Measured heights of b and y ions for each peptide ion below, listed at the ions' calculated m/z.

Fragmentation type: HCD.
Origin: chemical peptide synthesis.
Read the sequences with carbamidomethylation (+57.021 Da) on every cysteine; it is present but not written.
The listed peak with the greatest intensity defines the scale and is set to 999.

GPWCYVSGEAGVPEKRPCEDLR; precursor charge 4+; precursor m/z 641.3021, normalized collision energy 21
155.081;77(b2)  288.203;294(y2)  341.161;104(b3)  433.887;232(y10+++)  485.917;45(y12+++)
501.191;95(b4)  509.596;98(y13+++)  571.618;83(y15+++)  600.628;114(y16+++)  633.651;142(y17+++)
650.327;999(y10++)  664.255;39(b5)  688.006;205(y18+++)  728.372;184(y12++)  741.349;352(y19+++)
759.002;392(b20+++)  763.323;101(b6)  763.891;131(y13++)  803.376;295(y20+++)  850.355;47(b7)
856.923;47(y15++)  900.439;85(y16++)  1036.419;58(b9)  1164.478;127(b11)  1263.546;29(b12)

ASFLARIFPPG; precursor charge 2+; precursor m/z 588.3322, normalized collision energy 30
159.076;26(b2)  173.092;234(y2)  270.145;999(y3)  306.145;25(b3)  323.687;24(b6++)
380.229;12(b7++)  417.213;22(y4)  419.229;11(b4)  453.763;22(b8++)  490.266;4(b5)
502.290;32(b9++)  509.298;2(y9++)  550.816;8(b10++)  646.367;66(b6)  686.398;24(y6)
757.436;109(y7)  759.451;113(b7)  870.520;77(y8)  906.520;577(b8)  1003.572;7(b9)
1017.588;30(y9)  1104.620;3(y10)

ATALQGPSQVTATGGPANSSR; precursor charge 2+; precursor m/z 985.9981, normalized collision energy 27
173.092;21(b2)  175.119;53(y1)  244.129;239(b3)  262.151;63(y2)  349.183;137(y3)
357.213;337(b4)  463.226;101(y4)  485.272;235(b5)  534.263;13(y5)  542.293;180(b6)
623.313;23(y13++)  631.316;211(y6)  639.346;12(b7)  688.337;208(y7)  715.355;158(y15++)
726.378;45(b8)  743.866;333(y16++)  745.359;525(y8)  807.895;406(y17++)  846.406;545(y9)
854.437;109(b9)  864.437;214(y18++)  899.956;95(y19++)  917.444;366(y10)  953.505;224(b10)
1018.491;831(y11)  1054.553;70(b11)  1117.560;343(y12)  1125.590;79(b12)  1226.638;62(b13)
1245.618;117(y13)  1283.659;20(b14)  1332.650;48(y14)  1340.680;22(b15)  1429.703;548(y15)
1486.724;999(y16)  1508.770;14(b17)  1614.783;197(y17)  1622.813;13(b18)  1727.867;8(y18)

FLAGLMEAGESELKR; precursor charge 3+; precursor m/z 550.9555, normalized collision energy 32
175.119;233(y1)  261.160;706(b2)  303.214;88(y2)  316.690;37(y5++)  332.197;57(b3)
389.218;51(b4)  409.722;43(y7++)  416.298;89(y3)  445.241;140(y8++)  509.762;208(y9++)
575.282;264(y10++)  631.824;152(y11++)  632.373;292(y5)  660.335;386(y12++)  695.853;999(y13++)
752.395;132(y14++)  761.415;129(y6)  818.437;818(y7)  889.474;811(y8)  1018.516;636(y9)
1149.557;240(y10)

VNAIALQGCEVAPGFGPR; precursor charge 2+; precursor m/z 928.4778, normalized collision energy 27
214.119;82(b2)  285.156;213(b3)  329.193;56(y3)  398.240;57(b4)  469.277;65(b5)
476.262;26(y4)  582.361;34(b6)  630.336;341(y6)  701.373;135(y7)  710.420;26(b7)
786.404;24(y15++)  800.441;65(y8)  929.484;999(y9)  1089.515;63(y10)  1146.536;236(y11)
1274.595;115(y12)  1387.679;78(y13)  1458.716;101(y14)

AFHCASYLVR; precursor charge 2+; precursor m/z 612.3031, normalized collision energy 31
175.119;117(y1)  219.113;21(b2)  274.187;20(y2)  356.172;239(b3)  387.271;25(y3)
434.721;12(y7++)  503.250;999(y8++)  516.202;44(b4)  550.335;32(y4)  576.785;100(y9++)
587.240;17(b5)  637.367;144(y5)  674.271;11(b6)  708.404;389(y6)  837.335;13(b7)
868.435;911(y7)  950.419;21(b8)  1005.493;196(y8)  1049.487;5(b9)

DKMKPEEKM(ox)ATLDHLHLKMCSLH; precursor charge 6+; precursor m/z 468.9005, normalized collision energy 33
156.077;999(y1)  244.129;116(b2)  258.615;5(y4++)  269.161;84(y2)  300.662;6(b5++)
324.136;19(y5++)  342.505;148(y8+++)  356.193;69(y3)  365.184;19(b6++)  375.170;66(b3)
378.516;12(b9+++)  380.200;73(y9+++)  388.183;44(y6++)  402.195;12(b10+++)  425.886;116(y10+++)
429.705;8(b7++)  444.725;90(y7++)  464.229;66(y11+++)  493.752;45(b8++)  501.923;88(y12+++)
503.265;38(b4)  511.914;19(b13+++)  513.255;173(y8++)  516.224;93(y4)  535.606;81(y13+++)
559.285;70(y14+++)  567.270;22(b9++)  569.797;37(y9++)  595.295;18(b15+++)  638.326;45(y10++)
647.264;75(y5)  695.840;59(y11++)  729.360;20(b6)  752.382;39(y12++)  767.368;26(b13++)
775.359;49(y6)  802.905;17(y13++)  858.403;15(b7)  888.443;27(y7)  1025.502;13(y8)